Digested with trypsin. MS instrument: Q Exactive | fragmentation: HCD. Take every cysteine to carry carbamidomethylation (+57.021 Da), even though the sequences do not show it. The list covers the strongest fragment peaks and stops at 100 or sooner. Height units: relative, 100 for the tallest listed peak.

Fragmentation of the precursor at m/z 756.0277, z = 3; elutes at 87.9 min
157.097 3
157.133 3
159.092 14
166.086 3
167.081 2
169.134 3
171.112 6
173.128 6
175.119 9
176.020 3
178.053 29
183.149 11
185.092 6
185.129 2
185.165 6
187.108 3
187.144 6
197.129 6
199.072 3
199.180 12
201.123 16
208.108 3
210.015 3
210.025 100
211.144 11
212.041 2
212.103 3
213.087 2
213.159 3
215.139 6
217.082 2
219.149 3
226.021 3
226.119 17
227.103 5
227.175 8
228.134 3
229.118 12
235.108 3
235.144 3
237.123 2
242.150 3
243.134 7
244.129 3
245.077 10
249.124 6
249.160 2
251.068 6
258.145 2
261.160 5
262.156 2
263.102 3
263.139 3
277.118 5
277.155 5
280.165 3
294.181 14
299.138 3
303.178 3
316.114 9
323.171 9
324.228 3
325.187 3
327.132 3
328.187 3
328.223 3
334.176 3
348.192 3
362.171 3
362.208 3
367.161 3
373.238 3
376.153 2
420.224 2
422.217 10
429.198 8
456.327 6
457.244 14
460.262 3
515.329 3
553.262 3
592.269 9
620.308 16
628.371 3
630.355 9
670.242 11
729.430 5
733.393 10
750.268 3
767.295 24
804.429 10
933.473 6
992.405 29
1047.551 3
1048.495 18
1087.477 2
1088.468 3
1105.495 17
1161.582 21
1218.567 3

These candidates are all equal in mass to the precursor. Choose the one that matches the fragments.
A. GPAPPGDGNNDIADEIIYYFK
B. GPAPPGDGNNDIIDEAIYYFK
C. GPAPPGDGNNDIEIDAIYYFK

Choose B, GPAPPGDGNNDIIDEAIYYFK. b and y ions matched to peaks: 11 for A, 15 for B and 12 for C.

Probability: 0.99
Peak assignments: 208.108 -> b3-H2O | 226.119 -> b3 | 277.155 -> y2-NH3 | 294.181 -> y2 | 316.114 -> int. DEA | 323.171 -> b4 | 327.132 -> int. PGDG | 348.192 -> int. AIY | 367.161 -> int. PPGD | 420.224 -> b5 | 429.198 -> int. IDEA | 457.244 -> y3 | 592.269 -> b7 | 620.308 -> y4 | 733.393 -> y5 | 804.429 -> y6 | 933.473 -> y7 | 992.405 -> b11 | 1048.495 -> y8 | 1087.477 -> b12-H2O | 1088.468 -> b12-NH3 | 1105.495 -> b12 | 1161.582 -> y9 | 1218.567 -> b13